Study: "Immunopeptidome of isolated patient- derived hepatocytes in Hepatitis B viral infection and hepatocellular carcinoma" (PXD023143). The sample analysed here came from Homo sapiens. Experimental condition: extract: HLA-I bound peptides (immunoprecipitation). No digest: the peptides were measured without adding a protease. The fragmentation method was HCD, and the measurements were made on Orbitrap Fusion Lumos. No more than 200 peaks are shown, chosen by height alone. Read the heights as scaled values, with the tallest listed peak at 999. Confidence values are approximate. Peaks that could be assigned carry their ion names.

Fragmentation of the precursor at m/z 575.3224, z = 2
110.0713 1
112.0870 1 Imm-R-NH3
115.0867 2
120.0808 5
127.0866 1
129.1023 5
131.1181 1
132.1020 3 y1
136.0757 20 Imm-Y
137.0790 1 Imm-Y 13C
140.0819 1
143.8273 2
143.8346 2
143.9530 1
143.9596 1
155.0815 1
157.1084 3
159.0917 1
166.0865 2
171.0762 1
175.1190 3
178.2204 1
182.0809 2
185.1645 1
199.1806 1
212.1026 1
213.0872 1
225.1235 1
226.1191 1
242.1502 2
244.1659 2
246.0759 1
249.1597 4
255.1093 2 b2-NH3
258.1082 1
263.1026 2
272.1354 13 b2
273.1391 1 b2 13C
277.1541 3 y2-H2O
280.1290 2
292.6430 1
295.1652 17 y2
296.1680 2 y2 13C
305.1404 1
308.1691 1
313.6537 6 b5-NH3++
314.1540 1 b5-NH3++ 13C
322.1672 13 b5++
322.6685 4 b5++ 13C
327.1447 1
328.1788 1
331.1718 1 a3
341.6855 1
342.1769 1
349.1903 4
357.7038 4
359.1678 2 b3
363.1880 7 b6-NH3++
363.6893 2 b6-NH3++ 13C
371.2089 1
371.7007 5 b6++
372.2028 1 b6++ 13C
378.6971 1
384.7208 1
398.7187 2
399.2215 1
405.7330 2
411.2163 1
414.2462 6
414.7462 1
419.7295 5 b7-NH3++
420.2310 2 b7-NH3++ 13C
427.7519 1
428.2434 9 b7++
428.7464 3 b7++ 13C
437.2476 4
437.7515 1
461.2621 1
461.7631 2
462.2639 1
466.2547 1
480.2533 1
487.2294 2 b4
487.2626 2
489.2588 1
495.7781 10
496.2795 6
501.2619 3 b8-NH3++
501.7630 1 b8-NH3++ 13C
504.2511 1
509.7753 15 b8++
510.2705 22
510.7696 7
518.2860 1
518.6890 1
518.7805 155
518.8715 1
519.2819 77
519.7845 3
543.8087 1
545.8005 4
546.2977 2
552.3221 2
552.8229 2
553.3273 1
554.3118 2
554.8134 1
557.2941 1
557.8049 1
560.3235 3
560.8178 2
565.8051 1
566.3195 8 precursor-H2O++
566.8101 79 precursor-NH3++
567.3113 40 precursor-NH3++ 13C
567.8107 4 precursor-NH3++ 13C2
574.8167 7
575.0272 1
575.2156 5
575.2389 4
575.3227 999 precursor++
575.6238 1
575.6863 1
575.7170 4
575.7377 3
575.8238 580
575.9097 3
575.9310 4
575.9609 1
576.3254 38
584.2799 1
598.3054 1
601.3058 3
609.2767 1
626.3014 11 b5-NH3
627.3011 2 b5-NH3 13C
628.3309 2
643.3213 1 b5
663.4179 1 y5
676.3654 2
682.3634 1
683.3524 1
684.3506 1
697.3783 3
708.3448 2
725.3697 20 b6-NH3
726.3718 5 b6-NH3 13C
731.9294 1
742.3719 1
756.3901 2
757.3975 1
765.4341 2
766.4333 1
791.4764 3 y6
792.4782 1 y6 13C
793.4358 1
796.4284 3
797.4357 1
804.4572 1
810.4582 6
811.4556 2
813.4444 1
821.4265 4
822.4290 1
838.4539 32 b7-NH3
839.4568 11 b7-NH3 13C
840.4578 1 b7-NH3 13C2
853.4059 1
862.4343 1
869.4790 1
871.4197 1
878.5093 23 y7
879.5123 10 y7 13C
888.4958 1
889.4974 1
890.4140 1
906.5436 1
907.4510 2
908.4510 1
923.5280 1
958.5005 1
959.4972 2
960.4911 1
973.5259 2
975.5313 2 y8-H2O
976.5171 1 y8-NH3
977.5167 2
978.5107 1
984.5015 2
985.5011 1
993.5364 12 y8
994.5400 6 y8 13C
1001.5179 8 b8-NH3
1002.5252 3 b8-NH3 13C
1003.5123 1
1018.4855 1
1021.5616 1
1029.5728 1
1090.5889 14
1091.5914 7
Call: RDSQRVLYI
Confidence: 99%
Molecular formula: C50H84N16O15 | Calculated mass: 1148.6302 Da | Precursor error: +0.0 ppm | Cleavages seen: 8 of 8 | Source protein: Trafficking protein particle complex subunit 9 (TRAPPC9, Q96Q05) | Protein positions: 47-55 | Species: Homo sapiens | Precursor neutral mass: 1148.630 Da